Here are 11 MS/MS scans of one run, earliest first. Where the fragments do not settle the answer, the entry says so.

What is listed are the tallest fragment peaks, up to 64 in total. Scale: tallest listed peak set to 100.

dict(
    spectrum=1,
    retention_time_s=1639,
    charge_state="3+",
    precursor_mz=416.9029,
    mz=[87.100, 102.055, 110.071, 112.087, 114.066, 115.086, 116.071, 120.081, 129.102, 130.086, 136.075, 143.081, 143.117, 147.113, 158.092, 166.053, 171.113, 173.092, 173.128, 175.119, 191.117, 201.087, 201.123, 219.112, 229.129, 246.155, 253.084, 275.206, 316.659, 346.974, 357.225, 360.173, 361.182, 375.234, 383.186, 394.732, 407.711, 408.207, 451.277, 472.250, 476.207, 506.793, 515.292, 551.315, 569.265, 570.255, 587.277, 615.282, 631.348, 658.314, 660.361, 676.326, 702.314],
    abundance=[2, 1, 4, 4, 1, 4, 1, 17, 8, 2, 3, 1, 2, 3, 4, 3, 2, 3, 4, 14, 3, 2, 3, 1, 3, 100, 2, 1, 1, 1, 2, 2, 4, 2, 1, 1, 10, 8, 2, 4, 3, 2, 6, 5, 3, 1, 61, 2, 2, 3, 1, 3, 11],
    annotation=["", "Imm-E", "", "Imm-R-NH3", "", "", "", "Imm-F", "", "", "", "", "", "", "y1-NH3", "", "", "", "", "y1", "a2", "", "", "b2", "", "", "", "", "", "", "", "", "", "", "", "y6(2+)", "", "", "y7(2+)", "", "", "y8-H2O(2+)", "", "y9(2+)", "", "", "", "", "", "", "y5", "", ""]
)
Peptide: FAELKEKIDR 0.90
Modifications: none
Calculated mass: 1247.6874 Da
Precursor error: -0.4 ppm
Explained intensity: 17%
Order not shown by the fragments: E6-D9

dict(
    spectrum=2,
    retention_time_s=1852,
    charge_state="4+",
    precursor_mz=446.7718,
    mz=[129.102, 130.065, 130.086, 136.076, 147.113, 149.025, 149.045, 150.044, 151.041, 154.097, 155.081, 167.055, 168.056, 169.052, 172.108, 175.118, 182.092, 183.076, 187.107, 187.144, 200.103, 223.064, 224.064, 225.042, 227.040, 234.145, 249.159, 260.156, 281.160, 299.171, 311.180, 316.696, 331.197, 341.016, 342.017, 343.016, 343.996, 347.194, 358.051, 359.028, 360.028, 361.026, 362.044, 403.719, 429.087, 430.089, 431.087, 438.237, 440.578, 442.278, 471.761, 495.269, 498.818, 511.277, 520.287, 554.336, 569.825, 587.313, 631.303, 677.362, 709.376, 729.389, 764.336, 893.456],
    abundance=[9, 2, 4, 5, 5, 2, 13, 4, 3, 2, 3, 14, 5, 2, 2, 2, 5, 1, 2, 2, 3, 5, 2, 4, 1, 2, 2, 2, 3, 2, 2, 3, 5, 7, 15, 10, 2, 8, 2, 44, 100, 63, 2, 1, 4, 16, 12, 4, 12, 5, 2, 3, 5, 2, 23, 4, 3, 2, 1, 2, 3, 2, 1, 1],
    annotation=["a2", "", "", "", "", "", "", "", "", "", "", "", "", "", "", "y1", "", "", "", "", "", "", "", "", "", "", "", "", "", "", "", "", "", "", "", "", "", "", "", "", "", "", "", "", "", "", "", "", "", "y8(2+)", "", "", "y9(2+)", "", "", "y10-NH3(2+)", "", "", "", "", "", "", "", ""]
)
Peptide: VGHVGPLQIGQAVKKPR 0.60

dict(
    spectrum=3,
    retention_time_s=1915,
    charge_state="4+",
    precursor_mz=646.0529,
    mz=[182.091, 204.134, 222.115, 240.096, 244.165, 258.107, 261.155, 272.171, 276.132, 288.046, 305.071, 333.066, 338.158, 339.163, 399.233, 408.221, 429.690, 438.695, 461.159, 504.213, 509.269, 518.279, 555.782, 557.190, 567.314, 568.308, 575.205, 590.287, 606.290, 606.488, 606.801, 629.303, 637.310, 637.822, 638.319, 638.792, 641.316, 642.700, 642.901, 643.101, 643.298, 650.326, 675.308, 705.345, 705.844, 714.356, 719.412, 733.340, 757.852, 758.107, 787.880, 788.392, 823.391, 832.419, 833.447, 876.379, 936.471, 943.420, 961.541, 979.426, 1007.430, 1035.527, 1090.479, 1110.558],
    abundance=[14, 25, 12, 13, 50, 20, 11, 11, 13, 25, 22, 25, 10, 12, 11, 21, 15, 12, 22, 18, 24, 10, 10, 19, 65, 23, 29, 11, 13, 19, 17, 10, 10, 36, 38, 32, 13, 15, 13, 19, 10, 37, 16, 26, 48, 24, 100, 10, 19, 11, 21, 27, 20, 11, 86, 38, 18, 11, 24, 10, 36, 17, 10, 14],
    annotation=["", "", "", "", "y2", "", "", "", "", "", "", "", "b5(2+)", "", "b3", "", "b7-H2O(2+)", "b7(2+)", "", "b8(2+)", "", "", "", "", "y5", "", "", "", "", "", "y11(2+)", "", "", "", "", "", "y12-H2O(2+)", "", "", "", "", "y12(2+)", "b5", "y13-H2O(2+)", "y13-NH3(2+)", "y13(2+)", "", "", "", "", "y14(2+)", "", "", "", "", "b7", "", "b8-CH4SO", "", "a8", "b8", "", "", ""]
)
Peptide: RLEEM(+15.99)SNMFQSSGVQHHPPEPK 0.90
Modifications: oxidation on M5
Calculated mass: 2580.1849 Da
Precursor error: -0.9 ppm
Explained intensity: 33%
Order not shown by the fragments: R1-E3, E4-M5, S6-N7, S12-H17, P18-E20, P21-K22

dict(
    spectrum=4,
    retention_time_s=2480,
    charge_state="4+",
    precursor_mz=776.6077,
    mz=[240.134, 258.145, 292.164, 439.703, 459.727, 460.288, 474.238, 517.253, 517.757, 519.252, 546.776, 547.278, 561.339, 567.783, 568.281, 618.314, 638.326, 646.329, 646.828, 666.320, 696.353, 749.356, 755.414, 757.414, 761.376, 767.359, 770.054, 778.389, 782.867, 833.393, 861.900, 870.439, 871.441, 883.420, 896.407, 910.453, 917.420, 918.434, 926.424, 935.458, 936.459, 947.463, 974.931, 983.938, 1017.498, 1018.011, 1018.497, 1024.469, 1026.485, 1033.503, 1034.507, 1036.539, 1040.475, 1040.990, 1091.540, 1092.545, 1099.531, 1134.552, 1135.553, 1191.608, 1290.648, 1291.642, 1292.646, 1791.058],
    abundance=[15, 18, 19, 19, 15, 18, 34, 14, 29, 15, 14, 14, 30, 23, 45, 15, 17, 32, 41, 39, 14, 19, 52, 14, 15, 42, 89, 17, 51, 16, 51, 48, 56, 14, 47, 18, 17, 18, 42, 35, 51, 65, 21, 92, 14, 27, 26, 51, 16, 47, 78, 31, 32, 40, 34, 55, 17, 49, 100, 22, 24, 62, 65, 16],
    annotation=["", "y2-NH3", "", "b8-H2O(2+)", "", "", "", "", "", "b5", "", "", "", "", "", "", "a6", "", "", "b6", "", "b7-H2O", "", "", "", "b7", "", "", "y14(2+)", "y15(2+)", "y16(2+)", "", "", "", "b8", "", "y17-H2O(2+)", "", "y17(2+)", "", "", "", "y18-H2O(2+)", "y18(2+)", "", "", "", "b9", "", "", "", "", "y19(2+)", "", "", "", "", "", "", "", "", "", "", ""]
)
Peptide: SRTSSFTEQLDEGTPNRESGDTQSFAQK 0.90
Modifications: none
Calculated mass: 3102.4126 Da
Precursor error: -3.5 ppm
Explained intensity: 27%
Order not shown by the fragments: S1-S5, P15-K28

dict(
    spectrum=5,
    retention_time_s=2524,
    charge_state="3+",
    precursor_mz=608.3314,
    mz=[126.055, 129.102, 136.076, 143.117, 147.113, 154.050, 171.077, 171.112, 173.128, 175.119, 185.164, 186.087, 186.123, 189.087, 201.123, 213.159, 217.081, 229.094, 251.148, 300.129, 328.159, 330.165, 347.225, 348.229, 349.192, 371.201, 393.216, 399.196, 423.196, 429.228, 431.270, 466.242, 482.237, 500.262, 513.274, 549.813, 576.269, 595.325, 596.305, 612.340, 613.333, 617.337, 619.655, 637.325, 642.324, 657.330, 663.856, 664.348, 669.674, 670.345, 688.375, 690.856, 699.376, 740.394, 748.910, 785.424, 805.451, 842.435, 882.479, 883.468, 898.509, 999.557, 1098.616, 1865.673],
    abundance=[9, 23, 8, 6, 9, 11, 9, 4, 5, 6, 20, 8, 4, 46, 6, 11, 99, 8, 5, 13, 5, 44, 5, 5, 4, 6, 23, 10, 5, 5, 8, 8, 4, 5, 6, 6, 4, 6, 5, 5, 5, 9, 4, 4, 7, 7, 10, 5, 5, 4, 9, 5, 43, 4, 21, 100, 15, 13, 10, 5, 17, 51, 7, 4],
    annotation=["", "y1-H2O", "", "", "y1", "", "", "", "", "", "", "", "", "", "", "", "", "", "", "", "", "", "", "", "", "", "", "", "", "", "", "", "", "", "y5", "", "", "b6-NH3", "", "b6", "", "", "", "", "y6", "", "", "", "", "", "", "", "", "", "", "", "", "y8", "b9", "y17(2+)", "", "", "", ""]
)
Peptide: GDRVLAVNGVSLEGATHK 0.90
Modifications: none
Calculated mass: 1821.9697 Da
Precursor error: +1.5 ppm
Explained intensity: 10%
Order not shown by the fragments: D2-A6, V7-G9, S11-L12, G14-H17
Probable co-eluting peptide: SELVANNVTLPAGEQRK, 3+, precursor 609.33. Ions: b2 217.081, b3 330.165, y3 431.270, y5 617.337, y6 688.375, y7 785.424, y8 898.509, y9 999.557

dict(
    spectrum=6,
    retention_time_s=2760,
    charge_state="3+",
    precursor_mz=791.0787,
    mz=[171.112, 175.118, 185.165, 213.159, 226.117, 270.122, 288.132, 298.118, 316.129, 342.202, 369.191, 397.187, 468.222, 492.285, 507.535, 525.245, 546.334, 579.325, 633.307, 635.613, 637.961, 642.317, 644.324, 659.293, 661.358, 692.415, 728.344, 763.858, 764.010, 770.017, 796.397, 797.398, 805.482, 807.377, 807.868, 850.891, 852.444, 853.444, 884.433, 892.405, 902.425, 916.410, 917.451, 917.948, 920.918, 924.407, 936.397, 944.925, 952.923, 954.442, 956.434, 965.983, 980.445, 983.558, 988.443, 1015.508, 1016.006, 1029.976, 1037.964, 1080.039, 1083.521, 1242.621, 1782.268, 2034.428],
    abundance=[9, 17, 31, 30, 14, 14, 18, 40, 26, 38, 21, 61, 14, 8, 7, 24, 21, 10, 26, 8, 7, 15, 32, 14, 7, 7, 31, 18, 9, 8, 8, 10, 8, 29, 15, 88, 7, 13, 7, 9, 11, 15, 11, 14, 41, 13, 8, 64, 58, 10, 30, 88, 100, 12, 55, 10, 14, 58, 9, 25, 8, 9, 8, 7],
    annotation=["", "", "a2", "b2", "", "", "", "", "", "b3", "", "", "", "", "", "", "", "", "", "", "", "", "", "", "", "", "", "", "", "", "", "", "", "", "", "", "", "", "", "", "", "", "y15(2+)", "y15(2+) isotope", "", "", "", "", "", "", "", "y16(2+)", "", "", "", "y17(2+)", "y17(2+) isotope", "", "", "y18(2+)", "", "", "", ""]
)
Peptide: VLEVPPVVYSRQEQEEEGRK 0.60

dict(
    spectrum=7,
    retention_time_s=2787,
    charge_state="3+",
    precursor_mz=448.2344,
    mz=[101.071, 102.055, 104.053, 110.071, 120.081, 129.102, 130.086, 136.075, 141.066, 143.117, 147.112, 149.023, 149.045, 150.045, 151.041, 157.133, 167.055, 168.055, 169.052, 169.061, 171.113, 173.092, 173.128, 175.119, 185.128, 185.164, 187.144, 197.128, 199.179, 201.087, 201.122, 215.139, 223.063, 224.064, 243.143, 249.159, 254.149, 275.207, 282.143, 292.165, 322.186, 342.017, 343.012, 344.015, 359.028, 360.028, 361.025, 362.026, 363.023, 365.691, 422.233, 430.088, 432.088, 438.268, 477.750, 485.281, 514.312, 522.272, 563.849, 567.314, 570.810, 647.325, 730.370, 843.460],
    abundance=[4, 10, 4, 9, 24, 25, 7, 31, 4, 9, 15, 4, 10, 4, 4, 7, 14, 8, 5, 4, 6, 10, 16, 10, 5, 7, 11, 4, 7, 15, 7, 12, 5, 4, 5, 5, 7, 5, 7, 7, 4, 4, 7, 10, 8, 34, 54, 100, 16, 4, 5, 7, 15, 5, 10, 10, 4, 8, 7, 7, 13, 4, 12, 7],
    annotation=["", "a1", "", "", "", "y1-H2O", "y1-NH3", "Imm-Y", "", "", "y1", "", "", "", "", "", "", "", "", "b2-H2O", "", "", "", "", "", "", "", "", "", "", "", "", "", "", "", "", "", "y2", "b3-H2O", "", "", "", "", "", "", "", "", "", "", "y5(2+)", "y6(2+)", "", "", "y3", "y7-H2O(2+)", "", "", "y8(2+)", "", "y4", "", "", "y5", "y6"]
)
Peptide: EGLAELYEYKK 0.99
Modifications: none
Calculated mass: 1341.6816 Da
Precursor error: -0.2 ppm
Explained intensity: 23%
Order not shown by the fragments: E1-L3, A4-E5

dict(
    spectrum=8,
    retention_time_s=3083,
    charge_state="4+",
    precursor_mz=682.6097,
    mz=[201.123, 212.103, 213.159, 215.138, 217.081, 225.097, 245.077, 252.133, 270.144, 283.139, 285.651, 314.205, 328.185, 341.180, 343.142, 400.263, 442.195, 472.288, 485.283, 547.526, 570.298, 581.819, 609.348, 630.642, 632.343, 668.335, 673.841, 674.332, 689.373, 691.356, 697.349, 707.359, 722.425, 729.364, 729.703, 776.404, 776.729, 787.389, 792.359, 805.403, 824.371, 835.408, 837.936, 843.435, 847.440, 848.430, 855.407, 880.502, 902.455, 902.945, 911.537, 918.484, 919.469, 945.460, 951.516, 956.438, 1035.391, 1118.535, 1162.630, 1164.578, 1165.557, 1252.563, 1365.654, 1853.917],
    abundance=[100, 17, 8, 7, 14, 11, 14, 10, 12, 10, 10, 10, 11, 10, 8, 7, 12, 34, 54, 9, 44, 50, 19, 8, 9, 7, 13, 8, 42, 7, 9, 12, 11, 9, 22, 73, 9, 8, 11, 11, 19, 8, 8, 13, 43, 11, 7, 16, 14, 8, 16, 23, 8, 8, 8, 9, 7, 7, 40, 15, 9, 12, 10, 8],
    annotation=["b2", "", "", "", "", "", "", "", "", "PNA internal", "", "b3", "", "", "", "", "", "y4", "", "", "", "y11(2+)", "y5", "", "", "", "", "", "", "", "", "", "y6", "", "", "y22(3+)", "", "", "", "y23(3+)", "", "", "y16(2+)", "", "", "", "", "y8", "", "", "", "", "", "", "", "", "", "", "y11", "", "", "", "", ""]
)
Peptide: TVLSSSLNNHPQTSVPNASALHPSLR 0.90
Modifications: none
Calculated mass: 2726.4100 Da
Precursor error: -0.1 ppm
Explained intensity: 36%
Order not shown by the fragments: T1-V2, S5-H10, P11-V15, P16-A18, S19-A20, P23-R26

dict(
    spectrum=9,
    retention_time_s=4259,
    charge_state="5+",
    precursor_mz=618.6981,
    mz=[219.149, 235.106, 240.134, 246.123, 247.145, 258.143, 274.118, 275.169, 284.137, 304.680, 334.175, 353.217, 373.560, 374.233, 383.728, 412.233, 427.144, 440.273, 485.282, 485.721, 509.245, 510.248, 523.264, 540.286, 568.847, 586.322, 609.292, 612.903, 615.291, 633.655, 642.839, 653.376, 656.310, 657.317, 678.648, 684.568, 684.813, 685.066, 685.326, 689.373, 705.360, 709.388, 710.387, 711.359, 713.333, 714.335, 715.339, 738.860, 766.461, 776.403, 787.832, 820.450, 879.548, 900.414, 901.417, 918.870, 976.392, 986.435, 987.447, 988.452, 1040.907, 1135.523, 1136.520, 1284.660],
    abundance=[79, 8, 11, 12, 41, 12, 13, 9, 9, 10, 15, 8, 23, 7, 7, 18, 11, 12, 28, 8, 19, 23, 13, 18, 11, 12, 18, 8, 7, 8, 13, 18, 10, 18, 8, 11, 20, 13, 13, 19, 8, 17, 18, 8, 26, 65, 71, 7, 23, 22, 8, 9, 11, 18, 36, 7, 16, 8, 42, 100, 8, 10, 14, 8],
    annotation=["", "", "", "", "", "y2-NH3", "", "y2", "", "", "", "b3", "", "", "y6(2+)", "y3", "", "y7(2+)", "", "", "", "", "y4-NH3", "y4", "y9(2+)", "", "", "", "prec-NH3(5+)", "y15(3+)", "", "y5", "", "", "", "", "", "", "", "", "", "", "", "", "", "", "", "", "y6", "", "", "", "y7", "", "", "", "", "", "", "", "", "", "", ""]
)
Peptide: (-17.03)-QLKPWCWYCNRDFDDEKILIQHQK 0.90
Modifications: cyclisation to pyroglutamate on the N-terminus
Calculated mass: 3088.4688 Da
Precursor error: -4.7 ppm
Explained intensity: 15%
Order not shown by the fragments: Q1-K3, P4-C9, N10-D15, E16-K17, Q23-K24

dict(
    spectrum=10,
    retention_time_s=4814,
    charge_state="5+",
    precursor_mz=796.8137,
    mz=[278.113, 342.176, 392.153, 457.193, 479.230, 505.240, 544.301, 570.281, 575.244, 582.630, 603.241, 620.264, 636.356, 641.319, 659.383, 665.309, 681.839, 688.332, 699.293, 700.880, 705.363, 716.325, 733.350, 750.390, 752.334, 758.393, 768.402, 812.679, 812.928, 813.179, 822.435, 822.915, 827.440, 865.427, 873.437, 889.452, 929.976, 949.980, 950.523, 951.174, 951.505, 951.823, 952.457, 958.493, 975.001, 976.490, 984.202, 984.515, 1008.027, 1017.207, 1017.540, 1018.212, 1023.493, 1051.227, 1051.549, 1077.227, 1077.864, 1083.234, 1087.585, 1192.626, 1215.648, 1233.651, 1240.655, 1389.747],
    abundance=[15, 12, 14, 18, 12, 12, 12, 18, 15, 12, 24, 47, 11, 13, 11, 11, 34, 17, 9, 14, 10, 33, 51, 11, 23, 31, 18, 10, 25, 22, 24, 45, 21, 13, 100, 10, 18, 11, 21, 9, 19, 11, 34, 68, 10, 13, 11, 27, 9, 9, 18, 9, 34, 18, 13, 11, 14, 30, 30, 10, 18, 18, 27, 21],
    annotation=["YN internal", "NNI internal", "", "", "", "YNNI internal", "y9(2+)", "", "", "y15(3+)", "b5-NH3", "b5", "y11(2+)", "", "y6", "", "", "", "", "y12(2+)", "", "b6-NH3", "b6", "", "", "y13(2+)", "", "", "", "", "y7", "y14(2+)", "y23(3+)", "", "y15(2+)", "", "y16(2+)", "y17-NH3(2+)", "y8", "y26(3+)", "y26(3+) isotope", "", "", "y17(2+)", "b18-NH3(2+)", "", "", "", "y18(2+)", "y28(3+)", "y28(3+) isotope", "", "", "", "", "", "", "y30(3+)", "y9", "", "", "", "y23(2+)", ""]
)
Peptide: LDYNNIPTVVFSHPPIGTVGLTEDEAIHKYGIENVK 0.90
Modifications: none
Calculated mass: 3979.0367 Da
Precursor error: -1.2 ppm
Explained intensity: 57%
Order not shown by the fragments: L1-N5, P7-T8, F11-H13, P14-T18, A26-I27, G31-K36

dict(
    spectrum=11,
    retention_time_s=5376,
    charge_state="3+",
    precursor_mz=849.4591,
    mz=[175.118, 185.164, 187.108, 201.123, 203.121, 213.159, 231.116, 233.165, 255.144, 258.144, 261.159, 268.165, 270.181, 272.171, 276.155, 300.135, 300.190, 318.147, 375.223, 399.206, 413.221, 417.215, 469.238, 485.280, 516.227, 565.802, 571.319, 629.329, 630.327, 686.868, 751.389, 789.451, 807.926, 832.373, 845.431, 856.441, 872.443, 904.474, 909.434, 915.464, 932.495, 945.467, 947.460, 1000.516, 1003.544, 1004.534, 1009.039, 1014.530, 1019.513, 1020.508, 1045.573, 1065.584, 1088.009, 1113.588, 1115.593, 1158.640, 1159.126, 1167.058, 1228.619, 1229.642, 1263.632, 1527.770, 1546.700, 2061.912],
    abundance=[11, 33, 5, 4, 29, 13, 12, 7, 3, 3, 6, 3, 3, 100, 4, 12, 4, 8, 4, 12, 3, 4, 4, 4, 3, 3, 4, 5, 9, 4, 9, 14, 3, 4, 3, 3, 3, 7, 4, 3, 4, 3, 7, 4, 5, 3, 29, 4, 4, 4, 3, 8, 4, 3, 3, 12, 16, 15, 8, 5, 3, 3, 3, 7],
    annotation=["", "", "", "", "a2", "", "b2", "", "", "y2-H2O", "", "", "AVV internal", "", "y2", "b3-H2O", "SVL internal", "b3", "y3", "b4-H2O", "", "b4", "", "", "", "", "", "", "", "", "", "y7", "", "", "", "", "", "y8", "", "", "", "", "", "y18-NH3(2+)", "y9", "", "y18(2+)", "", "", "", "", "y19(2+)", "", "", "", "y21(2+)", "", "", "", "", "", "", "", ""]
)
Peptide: MVSVLPIFRSENAVVDGPFLVEK 0.90
Modifications: none
Calculated mass: 2545.3614 Da
Precursor error: -2.3 ppm
Explained intensity: 33%
Order not shown by the fragments: M1-V2, P6-V14, G17-L20, E22-K23

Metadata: organism=Homo sapiens. The study asks which proteins interact with the previously uncharacterised protein CYYR1. HEK293 cells were transfected with GFP-CYYR1 or GFP alone, and lysates were purified on GFP-Trap resin and compared by label-free quantitative proteomics, with five biological replicates per condition. Sample conditions: strain: HEK293; material: cell lysate; extract: GFP-Trap affinity pull-down. Peptides were generated by digestion with trypsin. The instrument was Q Exactive HF-X, and the fragmentation method was HCD.